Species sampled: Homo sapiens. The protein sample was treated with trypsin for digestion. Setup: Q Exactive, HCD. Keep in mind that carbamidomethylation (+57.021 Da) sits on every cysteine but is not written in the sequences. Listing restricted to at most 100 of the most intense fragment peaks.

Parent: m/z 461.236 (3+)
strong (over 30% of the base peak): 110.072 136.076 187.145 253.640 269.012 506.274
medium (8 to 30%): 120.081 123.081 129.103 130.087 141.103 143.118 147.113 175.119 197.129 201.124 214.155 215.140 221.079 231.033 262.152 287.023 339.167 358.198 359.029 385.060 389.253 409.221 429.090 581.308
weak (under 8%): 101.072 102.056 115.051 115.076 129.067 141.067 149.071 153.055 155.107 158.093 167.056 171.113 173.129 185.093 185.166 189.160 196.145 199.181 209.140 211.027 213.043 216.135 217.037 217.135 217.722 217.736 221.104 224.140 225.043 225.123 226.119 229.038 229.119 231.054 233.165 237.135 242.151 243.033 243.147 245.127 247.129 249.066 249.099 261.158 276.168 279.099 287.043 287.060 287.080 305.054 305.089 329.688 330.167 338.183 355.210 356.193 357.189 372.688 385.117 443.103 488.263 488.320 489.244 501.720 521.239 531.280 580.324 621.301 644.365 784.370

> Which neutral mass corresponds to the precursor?
1380.686 Da = 3 × (m/z − 1.00728).

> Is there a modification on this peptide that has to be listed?
Yes. To be listed: a diglycine remnant of ubiquitin on K4.

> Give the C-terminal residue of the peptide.
Arginine (R)

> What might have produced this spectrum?
- QLNK[+114.0429]YDPFSR (confidence 0.99)

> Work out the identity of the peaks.
175.119,y_1
262.152,y_2
409.221,y_3
506.274,y_4
253.640,y_4^2
621.301,y_5
784.370,y_6
242.151,b_2
356.193,b_3
158.093,y_1-NH3
245.127,y_2-NH3
488.263,y_4-H2O
489.244,y_4-NH3
224.140,b_2-H2O
225.123,b_2-NH3
338.183,b_3-H2O
339.167,b_3-NH3
580.324,b_4-H2O
581.308,b_4-NH3
372.688,b_5-NH3^2
101.072,a_1
214.155,a_2
521.239,internal K[+114.0429]YD
120.081,imm F
136.076,imm Y